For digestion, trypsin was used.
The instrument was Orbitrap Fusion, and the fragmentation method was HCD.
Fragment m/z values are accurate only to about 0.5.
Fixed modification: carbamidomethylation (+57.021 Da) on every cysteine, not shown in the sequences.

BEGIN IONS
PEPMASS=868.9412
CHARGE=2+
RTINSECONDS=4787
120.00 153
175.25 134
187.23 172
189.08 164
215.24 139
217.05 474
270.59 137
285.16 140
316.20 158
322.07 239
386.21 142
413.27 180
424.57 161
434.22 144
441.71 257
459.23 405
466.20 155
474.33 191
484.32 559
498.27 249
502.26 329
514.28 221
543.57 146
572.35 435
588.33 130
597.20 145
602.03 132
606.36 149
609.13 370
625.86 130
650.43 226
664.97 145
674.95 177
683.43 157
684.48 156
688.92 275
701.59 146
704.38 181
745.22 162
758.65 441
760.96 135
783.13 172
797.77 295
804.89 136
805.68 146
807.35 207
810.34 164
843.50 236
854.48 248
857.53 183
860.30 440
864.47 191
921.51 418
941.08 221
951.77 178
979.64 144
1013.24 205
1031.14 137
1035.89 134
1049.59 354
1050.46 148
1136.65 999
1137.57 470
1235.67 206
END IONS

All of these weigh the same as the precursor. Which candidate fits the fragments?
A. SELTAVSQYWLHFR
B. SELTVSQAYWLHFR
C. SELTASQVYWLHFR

The answer is SELTAVSQYWLHFR, option A.

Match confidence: near certain, 99%
Fragment assignments: {"120.00": "imm(F)", "175.25": "y1", "189.08": "a2", "217.05": "b2", "322.07": "y2", "413.27": "b4-18", "459.23": "y3", "474.33": "a5", "484.32": "b5-18", "502.26": "b5", "572.35": "y4", "704.38": "y11^2", "760.96": "y12^2", "860.30": "precursor-18^2", "921.51": "y6", "979.64": "b9", "1049.59": "y7", "1050.46": "y7 isotope", "1136.65": "y8", "1137.57": "y8 isotope", "1235.67": "y9"}